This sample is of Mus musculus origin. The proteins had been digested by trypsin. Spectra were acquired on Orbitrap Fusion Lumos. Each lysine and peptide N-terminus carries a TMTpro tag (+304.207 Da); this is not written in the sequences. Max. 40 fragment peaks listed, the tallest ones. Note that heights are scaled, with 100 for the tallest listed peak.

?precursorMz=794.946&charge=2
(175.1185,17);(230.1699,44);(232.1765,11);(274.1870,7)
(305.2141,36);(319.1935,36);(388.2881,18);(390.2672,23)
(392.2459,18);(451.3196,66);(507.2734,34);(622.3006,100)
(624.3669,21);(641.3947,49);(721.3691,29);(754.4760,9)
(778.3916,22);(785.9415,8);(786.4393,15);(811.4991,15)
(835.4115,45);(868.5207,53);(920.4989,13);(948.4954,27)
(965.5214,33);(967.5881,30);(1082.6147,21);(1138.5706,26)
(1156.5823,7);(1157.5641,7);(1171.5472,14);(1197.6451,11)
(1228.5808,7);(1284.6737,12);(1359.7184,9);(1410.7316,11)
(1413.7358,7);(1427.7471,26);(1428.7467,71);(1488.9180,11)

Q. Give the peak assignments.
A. y1 = 451.3196, y2 = 641.3947, y3 = 754.4760, y4 = 811.4991, y5 = 868.5207, y6 = 967.5881, y7 = 1082.6147, y8 = 1197.6451, b1 = 392.2459, b2 = 507.2734, b3 = 622.3006, b4 = 721.3691, b5 = 778.3916, b6 = 835.4115, b7 = 948.4954, b8 = 1138.5706, y2-NH3 = 624.3669, a7 = 920.4989, precursor-H2O(2+) = 785.9415, intact tag = 305.2141

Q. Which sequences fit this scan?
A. SDDVGGLW[Trp->Kynurenin]K (90%)

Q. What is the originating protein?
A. Flavin-containing monooxygenase 3 (Fmo3, P97501), residues 34 to 42.

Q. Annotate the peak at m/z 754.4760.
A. You are looking at y3 at m/z 754.4760, which corresponds to the last 3 residues (LWK), charge 1+.

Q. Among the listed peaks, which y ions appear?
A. y1, y2, y3, y4, y5, y6, y7 and y8.